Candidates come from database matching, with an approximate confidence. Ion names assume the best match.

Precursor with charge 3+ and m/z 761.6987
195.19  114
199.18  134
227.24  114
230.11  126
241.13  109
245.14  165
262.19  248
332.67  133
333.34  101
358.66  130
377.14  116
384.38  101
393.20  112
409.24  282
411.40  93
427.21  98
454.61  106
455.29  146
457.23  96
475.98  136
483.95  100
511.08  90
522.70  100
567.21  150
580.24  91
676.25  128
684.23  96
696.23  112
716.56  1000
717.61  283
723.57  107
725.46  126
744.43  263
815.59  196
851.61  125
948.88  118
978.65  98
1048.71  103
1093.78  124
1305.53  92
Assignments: [(245.14, "b2-NH3"), (262.19, "b2"), (377.14, "y3"), (409.24, "b3"), (716.56, "y6"), (717.61, "y6 13C"), (815.59, "y7"), (851.61, "b7"), (978.65, "y8"), (1093.78, "y9"), (1305.53, "b12")]
ID: FNFLAEEGPANDYVPELTEK
Confidence: highly likely, 90%
Modifications: none
Mass error: -0.0 ppm
Intensity explained: 44%
Bonds covered: 8 of 19
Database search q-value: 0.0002
From protein: Polyribonucleotide nucleotidyltransferase (pnp, Q9RSR1)
Observed mass: 2282.074 Da
Residues the ladder does not order: F1-N2, L4-E7, G8-N11, P15-L17, T18-K20

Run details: The sample was digested using trypsin. MS2 fragmentation method: HCD. MS2 resolution: low (0.5 m/z tolerance).